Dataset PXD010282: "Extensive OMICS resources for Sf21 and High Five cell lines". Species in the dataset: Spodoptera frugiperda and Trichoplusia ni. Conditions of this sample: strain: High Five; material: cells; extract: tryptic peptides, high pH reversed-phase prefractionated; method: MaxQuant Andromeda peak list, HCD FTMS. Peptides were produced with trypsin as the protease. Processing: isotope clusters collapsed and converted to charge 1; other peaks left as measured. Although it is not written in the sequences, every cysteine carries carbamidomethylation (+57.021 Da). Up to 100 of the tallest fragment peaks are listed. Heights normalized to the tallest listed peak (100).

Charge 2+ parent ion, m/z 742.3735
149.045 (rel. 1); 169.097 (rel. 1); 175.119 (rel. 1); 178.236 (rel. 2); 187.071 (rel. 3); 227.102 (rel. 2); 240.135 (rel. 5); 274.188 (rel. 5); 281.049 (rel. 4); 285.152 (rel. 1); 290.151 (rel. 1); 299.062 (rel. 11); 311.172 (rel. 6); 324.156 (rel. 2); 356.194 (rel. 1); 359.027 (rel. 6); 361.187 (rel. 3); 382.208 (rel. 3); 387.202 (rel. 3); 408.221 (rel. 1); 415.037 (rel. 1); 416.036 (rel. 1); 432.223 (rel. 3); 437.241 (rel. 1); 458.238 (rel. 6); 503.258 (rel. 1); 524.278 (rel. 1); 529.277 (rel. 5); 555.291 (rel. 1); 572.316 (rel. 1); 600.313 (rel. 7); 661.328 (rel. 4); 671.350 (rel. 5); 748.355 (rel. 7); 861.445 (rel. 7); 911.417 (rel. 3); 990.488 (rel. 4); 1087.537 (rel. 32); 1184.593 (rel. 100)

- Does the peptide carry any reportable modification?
  No, nothing to report.

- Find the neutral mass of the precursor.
  Using (m/z − 1.00728) × 2, the mass is 1482.732 Da.

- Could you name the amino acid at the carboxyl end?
  R = arginine.

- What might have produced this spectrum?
  GEIPPELSGSGGEVR - 99%

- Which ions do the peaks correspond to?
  [(175.119, "y1"), (187.071, "b2"), (227.102, "internal PE"), (274.188, "y2"), (324.156, "internal PPE"), (437.241, "internal EIPP"), (661.328, "y7"), (748.355, "y8"), (861.445, "y9"), (990.488, "y10"), (1087.537, "y11"), (1184.593, "y12")]